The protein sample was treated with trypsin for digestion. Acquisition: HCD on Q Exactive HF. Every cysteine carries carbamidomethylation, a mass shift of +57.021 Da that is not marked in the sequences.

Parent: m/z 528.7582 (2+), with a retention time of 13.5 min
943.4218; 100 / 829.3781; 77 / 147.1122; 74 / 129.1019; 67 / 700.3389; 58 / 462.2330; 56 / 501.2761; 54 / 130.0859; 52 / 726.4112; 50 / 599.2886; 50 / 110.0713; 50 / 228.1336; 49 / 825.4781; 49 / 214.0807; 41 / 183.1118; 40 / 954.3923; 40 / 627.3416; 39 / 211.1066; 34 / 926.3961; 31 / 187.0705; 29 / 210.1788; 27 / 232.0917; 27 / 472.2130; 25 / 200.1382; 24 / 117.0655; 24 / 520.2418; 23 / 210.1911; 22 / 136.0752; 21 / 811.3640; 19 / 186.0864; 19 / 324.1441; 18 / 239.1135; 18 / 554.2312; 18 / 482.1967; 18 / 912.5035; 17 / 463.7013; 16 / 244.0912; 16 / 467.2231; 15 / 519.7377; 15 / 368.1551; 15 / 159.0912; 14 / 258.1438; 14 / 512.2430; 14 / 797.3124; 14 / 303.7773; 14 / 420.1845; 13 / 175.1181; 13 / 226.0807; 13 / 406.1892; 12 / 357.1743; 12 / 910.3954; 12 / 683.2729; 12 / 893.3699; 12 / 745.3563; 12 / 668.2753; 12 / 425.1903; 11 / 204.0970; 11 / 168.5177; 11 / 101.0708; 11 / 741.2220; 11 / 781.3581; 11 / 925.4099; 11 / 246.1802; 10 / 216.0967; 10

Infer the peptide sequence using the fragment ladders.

With m/z 528.7582 and charge 2+, the precursor has a neutral mass of 1055.502 Da.

y ions, from the C-terminus, starting at water plus a proton (19.018):
y1 147.1122: +128.0944 = K
y3 462.2330: +315.1208 = possibly E + W (order not shown)
y4 599.2886: +137.0556 = H
y5 700.3389: +101.0503 = T
y6 829.3781: +129.0392 = E
y7 943.4218: +114.0437 = N
Gap from the last y ion to MH+: 113.09 = L/I

b-ion series, N-terminus onward, starting at 1.007 (a proton):
b2 228.1336: +227.1263 = possibly A + R, or L/I + N, or Q + V (order not shown)
b3 357.1743: +129.0407 = E
b? 781.3581: +424.1838 = residues not identified by this step
b? 910.3954: +129.0373 = E
From the final b ion to the whole peptide (MH+ minus water): 128.10 = K

Joining the ladders at b 781.3581 and y 462.2330: 186.07 = W

The match is LNETHWEK (calculated mass 1055.504 Da). Note that the steps do not separate L from I.

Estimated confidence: 99%
Assigned peaks: 110.0713 = H immonium, 129.1019 = y1-H2O, 130.0859 = y1-NH3, 147.1122 = y1, 159.0912 = W immonium, 200.1382 = a2, 211.1066 = b2-NH3, 216.0967 = int NE-CO, 226.0807 = int NE-H2O, 228.1336 = b2, 239.1135 = int TH, 244.0912 = int NE, 258.1438 = y2-H2O, 324.1441 = int HW, 357.1743 = b3, 368.1551 = int ETH, 406.1892 = y6-H2O^2+, 425.1903 = int THW, 462.2330 = y3, 463.7013 = y7-NH3^2+, 472.2130 = y7^2+, 482.1967 = int NETH, 520.2418 = p-NH3^2+, 554.2312 = int ETHW, 599.2886 = y4, 700.3389 = y5, 781.3581 = b6, 811.3640 = y6-H2O, 829.3781 = y6, 893.3699 = b7-NH3, 910.3954 = b7, 925.4099 = y7-H2O, 926.3961 = y7-NH3, 943.4218 = y7